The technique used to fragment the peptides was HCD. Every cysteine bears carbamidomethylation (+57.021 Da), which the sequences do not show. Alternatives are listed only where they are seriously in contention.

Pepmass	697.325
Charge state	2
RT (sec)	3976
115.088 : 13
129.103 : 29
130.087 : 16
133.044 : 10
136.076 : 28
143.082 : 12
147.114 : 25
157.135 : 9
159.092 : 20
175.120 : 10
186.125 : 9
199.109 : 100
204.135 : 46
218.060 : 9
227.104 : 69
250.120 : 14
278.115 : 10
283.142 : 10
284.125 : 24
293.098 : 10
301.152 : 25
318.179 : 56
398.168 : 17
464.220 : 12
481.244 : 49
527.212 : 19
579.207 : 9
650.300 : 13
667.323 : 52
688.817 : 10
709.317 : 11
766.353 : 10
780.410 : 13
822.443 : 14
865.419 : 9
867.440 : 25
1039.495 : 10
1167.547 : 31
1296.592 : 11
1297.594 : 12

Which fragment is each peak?
147.114: y1, 204.135: y2, 318.179: y3, 481.244: y4, 667.323: y5, 780.410: y6, 867.440: y7, 1167.547: y10, 1296.592: y11, 227.104: b2, 284.125: b3, 398.168: b4, 527.212: b5, 129.103: y1-18, 130.087: y1-17, 186.125: y2-18, 301.152: y3-17, 464.220: y4-17, 650.300: y5-17, 709.317: b7-18, 199.109: a2, 688.817: precursor-17^2, 250.120: internal YN-28, 278.115: internal YN, 136.076: imm Y, 159.092: imm W, 1297.594: y11+i

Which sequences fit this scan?
PEGNESIWYNGK [0.99]

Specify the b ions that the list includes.
b2, b3, b4 and b5.

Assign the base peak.
The ion a2 accounts for m/z 199.109: the first 2 residues (PE), charge 1+, minus CO.

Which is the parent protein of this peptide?
Dimethylglycine dehydrogenase, mitochondrial (DMGDH, Q9UI17), residues 784 to 795.

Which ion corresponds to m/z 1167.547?
It is y10 at m/z 1167.547: the last 10 residues (GNESIWYNGK), charge 1+.